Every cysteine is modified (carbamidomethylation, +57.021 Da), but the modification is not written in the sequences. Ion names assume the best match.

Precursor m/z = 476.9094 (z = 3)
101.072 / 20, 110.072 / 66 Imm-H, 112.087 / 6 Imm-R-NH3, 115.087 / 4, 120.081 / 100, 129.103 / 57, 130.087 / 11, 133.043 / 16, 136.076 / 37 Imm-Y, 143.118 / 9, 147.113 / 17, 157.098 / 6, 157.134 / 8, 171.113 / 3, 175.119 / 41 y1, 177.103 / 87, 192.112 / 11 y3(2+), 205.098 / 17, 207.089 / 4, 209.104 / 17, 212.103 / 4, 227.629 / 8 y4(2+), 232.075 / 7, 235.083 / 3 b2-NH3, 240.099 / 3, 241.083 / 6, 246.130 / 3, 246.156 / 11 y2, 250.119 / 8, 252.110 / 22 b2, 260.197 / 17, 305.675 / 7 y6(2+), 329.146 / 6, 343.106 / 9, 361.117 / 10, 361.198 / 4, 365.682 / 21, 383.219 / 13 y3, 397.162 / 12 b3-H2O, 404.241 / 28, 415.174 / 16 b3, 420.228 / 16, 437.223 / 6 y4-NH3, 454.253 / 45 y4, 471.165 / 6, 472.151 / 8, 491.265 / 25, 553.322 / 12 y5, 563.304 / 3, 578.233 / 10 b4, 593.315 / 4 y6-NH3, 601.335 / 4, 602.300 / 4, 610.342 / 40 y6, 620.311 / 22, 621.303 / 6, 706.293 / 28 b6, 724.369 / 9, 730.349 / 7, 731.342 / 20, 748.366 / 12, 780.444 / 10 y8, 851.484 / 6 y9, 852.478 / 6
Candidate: HNYYAGLGVAHAR
Estimated probability: 0.99
Alternative assignments: none
PTMs: none
Theoretical neutral mass: 1427.7058 Da
Bond coverage: 11 of 12
Protein match: Transcription factor hoxa13 (NCU07514, U9W3R7)
Taxon: Neurospora crassa

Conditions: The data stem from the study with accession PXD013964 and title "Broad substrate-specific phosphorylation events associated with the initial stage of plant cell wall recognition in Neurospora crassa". Sample organism: Neurospora crassa. Recorded for this sample: strain: FGSC 2489; genotype: wild type; medium: Vogel's salts, pre-grown on 2% sucrose; treatment: D-galacturonic acid + L-rhamnose; dose: 1 mM each; time: 2 minute. The proteins were cleaved with trypsin. Recorded on Q Exactive.